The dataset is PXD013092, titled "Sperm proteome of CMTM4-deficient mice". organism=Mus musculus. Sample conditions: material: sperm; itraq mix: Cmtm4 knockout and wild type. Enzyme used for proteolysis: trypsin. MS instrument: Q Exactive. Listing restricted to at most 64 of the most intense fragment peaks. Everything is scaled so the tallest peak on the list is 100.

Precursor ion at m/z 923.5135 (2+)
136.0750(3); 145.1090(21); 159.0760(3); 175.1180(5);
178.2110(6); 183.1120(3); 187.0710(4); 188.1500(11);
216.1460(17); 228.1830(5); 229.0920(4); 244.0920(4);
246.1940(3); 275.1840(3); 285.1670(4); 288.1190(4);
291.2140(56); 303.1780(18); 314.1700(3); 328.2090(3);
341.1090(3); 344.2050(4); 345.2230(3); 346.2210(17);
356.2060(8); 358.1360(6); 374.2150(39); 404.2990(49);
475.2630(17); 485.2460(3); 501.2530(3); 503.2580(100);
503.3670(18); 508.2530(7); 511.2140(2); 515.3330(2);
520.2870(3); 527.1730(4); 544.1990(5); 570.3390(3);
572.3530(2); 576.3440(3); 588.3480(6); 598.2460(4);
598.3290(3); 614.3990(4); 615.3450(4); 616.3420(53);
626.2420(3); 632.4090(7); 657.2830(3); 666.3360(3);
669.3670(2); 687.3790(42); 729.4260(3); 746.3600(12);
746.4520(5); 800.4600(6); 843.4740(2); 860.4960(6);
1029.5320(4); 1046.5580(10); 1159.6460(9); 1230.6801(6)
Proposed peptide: [iTRAQ4plex]-ASAELALGENNEVLK[iTRAQ4plex] (prob. 99%)
Mods: an iTRAQ 4-plex tag on the N-terminus and an iTRAQ 4-plex tag on K15
Elemental formula: C74[13C]6H136N20[15N]2O27
Precursor mass error: +2.0 ppm
Share of listed intensity explained: 85%
Bond coverage: 13 of 14
Species: Mus musculus
Ions assigned:
136.0750(3) [?]; 145.1090(21) [cleaved tag]; 159.0760(3) [internal SA]; 175.1180(5) [?];
178.2110(6) [?]; 183.1120(3) [?]; 187.0710(4) [internal GE]; 188.1500(11) [a1];
216.1460(17) [b1]; 228.1830(5) [?]; 229.0920(4) [internal NN]; 244.0920(4) [internal EN];
246.1940(3) [?]; 275.1840(3) [a2]; 285.1670(4) [b2-H2O]; 288.1190(4) [internal SAE];
291.2140(56) [y1]; 303.1780(18) [b2]; 314.1700(3) [internal AEL]; 328.2090(3) [?];
341.1090(3) [?]; 344.2050(4) [?]; 345.2230(3) [?]; 346.2210(17) [a3];
356.2060(8) [b3-H2O]; 358.1360(6) [internal ENN]; 374.2150(39) [b3]; 404.2990(49) [y2];
475.2630(17) [a4]; 485.2460(3) [b4-H2O]; 501.2530(3) [?]; 503.2580(100) [b4];
503.3670(18) [y3]; 508.2530(7) [?]; 511.2140(2) [?]; 515.3330(2) [?];
520.2870(3) [?]; 527.1730(4) [?]; 544.1990(5) [?]; 570.3390(3) [?];
572.3530(2) [?]; 576.3440(3) [?]; 588.3480(6) [a5]; 598.2460(4) [?];
598.3290(3) [b5-H2O]; 614.3990(4) [y4-H2O]; 615.3450(4) [?]; 616.3420(53) [b5];
626.2420(3) [?]; 632.4090(7) [y4]; 657.2830(3) [?]; 666.3360(3) [?];
669.3670(2) [b6-H2O]; 687.3790(42) [b6]; 729.4260(3) [y5-NH3]; 746.3600(12) [?];
746.4520(5) [y5]; 800.4600(6) [b7]; 843.4740(2) [y6-NH3]; 860.4960(6) [y6];
1029.5320(4) [y8-NH3]; 1046.5580(10) [y8]; 1159.6460(9) [y9]; 1230.6801(6) [y10]